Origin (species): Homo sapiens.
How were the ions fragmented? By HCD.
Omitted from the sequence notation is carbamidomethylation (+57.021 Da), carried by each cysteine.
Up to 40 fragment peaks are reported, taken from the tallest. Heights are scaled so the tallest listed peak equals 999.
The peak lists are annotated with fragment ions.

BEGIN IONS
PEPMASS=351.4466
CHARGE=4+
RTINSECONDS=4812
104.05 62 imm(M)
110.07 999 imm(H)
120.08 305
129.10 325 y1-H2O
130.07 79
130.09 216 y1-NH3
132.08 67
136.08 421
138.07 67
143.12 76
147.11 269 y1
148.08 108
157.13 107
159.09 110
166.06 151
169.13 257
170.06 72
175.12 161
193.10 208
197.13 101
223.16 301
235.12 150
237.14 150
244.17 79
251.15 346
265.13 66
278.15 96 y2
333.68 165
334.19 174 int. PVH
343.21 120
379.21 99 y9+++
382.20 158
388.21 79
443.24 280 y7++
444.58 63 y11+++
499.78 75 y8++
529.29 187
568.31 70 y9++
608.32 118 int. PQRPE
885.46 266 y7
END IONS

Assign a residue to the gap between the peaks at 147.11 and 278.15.
The residue mass of methionine (M) is 131.04, which matches the gap of 131.04.

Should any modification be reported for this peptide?
No, there is none to report.

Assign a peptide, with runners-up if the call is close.
1. APVHLPQRPEMK [near certain]